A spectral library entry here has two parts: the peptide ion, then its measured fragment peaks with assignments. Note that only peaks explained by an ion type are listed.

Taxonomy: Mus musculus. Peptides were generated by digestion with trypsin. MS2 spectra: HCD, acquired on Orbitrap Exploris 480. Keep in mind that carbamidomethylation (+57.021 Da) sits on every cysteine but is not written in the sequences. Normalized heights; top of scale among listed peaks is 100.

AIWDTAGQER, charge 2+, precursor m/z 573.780
1. (155.08, 3.7) = internal TA-H2O
2. (157.13, 82.7) = a2
3. (159.09, 70.6) = imm(W)
4. (173.09, 3.4) = internal TA
5. (175.12, 10.5) = y1
6. (185.13, 22.2) = b2
7. (230.11, 16.7) = internal TAG
8. (272.18, 2.7) = internal IW-CO
9. (300.17, 2.3) = internal IW
10. (302.11, 15.2) = internal WD
11. (385.15, 3.0) = internal WDT-H2O
12. (403.16, 4.9) = internal WDT
13. (415.20, 2.6) = y3-NH3
14. (432.22, 2.6) = y3
15. (472.72, 8.5) = y8-H2O++
16. (473.21, 32.5) = y8-NH3++
17. (481.72, 6.6) = y8++
18. (489.24, 29.9) = y4
19. (543.25, 2.6) = y5-NH3
20. (560.28, 33.1) = y5
21. (564.77, 15.5) = p-H2O++
22. (565.27, 18.0) = p-NH3++
23. (643.32, 2.3) = y6-H2O
24. (661.33, 63.2) = y6
25. (758.34, 8.7) = y7-H2O
26. (776.35, 80.8) = y7
27. (962.43, 100.0) = y8
Match confidence: 0.99